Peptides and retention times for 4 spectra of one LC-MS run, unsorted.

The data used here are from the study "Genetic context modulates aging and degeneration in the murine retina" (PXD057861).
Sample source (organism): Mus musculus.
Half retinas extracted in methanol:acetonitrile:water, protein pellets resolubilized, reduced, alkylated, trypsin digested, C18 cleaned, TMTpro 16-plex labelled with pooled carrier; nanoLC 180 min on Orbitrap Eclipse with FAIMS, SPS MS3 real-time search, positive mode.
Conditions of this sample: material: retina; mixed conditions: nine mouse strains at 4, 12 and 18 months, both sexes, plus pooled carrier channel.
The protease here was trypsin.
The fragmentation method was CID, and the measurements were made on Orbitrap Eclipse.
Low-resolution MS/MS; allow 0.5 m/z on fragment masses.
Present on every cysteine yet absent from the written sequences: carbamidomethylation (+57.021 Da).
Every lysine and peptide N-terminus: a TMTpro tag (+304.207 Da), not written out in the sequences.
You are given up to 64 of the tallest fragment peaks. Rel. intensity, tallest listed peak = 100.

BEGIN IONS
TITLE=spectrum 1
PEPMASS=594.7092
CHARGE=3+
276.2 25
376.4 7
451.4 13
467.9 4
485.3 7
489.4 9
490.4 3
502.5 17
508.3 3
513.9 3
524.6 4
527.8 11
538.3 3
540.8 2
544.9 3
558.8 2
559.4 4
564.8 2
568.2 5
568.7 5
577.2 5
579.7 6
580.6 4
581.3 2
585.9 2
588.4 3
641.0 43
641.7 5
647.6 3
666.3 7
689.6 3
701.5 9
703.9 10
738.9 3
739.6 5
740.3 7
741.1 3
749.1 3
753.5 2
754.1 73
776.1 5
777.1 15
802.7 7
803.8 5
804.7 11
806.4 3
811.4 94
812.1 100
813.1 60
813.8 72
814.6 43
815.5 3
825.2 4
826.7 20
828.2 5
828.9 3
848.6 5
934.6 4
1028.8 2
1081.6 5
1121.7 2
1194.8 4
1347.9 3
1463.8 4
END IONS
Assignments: 276.2 -> y2, 376.4 -> b1, 467.9 -> y5++, 485.3 -> y4-NH3, 489.4 -> b2, 490.4 -> b2 M+1, 588.4 -> b3, 641.0 -> b6++, 647.6 -> y8++, 689.6 -> b7++, 701.5 -> b4, 703.9 -> y9++, 754.1 -> b8++, 804.7 -> b9++, 848.6 -> b5, 934.6 -> y5, 1081.6 -> y6, 1194.8 -> y7
Candidate peptides:
* ALVLFKPETR, firm, 99%
Elution time: 83.4 minutes

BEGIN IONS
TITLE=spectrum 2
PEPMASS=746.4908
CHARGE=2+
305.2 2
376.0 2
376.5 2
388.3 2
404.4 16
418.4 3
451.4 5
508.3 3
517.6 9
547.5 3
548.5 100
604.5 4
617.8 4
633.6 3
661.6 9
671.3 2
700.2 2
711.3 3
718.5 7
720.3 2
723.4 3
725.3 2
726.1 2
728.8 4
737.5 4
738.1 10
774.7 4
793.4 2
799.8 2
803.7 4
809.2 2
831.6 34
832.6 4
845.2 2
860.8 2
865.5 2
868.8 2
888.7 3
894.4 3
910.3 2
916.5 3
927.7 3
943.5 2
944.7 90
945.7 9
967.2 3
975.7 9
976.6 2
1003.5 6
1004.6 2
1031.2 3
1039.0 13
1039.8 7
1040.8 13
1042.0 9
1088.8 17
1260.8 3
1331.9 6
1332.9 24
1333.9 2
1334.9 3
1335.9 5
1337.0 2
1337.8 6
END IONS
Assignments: 376.5 -> a1, 404.4 -> b1, 451.4 -> y1, 548.5 -> y2, 661.6 -> y3, 718.5 -> b4, 774.7 -> y4, 803.7 -> a5, 831.6 -> b5, 832.6 -> b5 M+1, 927.7 -> b6-NH3, 944.7 -> b6, 945.7 -> b6 M+1, 1088.8 -> y7
Candidate peptides:
* VNISLLPK, good, 90%
* VINSLLPK, speculative, 5%
These differ by one swap of neighbours.
Elution time: 100.1 minutes

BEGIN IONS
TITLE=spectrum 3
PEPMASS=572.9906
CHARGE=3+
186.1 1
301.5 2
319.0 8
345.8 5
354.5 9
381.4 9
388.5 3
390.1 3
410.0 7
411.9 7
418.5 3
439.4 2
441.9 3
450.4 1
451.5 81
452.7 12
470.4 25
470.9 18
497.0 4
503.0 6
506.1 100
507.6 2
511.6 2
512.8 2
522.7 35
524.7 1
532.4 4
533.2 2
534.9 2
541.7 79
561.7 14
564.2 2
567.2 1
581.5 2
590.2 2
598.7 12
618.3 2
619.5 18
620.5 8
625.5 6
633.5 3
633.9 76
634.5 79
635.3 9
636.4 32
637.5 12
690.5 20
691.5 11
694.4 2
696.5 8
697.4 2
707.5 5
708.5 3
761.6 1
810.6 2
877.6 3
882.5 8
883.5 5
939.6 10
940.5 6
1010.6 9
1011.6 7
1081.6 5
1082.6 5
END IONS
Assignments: 354.5 -> y4++, 418.5 -> y6++, 451.5 -> y1, 452.7 -> y1 M+1, 470.4 -> b5++, 497.0 -> b6-H2O++, 506.1 -> b6++, 532.4 -> b7-H2O++, 541.7 -> b7++, 581.5 -> b2, 598.7 -> b8++, 619.5 -> y3-NH3, 620.5 -> y3-NH3 M+1, 633.9 -> b9++, 636.4 -> y3, 637.5 -> y3 M+1, 690.5 -> y4-NH3, 691.5 -> y4-NH3 M+1, 696.5 -> b3, 697.4 -> b3 M+1, 707.5 -> y4, 708.5 -> y4 M+1, 882.5 -> b4, 883.5 -> b4 M+1, 939.6 -> b5, 940.5 -> b5 M+1, 1010.6 -> b6, 1011.6 -> b6 M+1, 1081.6 -> b7
Candidate peptides:
* YLDWGAANAK, firm, 99%
Elution time: 86.2 minutes

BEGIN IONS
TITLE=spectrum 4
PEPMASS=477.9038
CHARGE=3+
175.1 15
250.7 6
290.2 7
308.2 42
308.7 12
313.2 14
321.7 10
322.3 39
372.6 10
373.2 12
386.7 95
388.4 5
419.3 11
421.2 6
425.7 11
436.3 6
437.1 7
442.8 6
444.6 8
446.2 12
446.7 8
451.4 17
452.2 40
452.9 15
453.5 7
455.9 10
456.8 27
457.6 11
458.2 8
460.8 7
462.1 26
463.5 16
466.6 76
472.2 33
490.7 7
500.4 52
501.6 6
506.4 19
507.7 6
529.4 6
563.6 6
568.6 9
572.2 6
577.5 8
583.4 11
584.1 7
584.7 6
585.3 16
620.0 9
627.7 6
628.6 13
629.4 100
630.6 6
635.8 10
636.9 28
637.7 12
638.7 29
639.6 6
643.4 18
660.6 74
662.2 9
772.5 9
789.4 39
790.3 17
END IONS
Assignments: 175.1 -> y1, 250.7 -> y4++, 290.2 -> y2, 322.3 -> b3++, 386.7 -> b4++, 419.3 -> b1, 466.6 -> b5++, 472.2 -> precursor-H2O+++, 500.4 -> y4, 501.6 -> y4 M+1, 506.4 -> b2, 629.4 -> b8++, 643.4 -> b3, 660.6 -> y5, 772.5 -> b4, 789.4 -> y6, 790.3 -> y6 M+1
Candidate peptides:
* NSHECPLDR, firm, 99%
Elution time: 26.3 minutes